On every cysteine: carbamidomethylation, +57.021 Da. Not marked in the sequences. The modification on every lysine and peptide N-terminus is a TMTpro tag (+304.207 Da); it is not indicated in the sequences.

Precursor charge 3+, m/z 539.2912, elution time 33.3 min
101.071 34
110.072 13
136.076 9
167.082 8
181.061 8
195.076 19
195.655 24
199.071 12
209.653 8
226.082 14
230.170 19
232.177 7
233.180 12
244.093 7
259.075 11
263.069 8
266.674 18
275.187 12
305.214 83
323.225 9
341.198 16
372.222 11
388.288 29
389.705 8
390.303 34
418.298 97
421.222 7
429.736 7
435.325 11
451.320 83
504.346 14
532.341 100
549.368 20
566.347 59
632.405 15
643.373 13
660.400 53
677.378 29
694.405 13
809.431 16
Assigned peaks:
451.320 → y1
566.347 → y2
694.405 → y3
809.431 → y4
418.298 → b1
532.341 → b2
660.400 → b3
677.378 → y3-NH3
643.373 → b3-NH3
390.303 → a1
504.346 → a2
632.405 → a3
244.093 → internal DQ
263.069 → internal M[Oxidation]D
101.071 → Imm-Q
305.214 → intact tag
Hits: {"LNQM[Oxidation]DQDK": 0.99}
Modified residues: oxidation on M4; Precursor mass error: -0.9 ppm; Share of listed intensity explained: 68%; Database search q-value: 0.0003; From protein: DNA replication licensing factor MCM2 (MCM2, P49736); Position in protein: 735-742; Taxon: Homo sapiens; Order not fixed by the main ion series: none

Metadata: Biological source: Homo sapiens. Digest: trypsin. How were the spectra acquired? On Q Exactive, using HCD.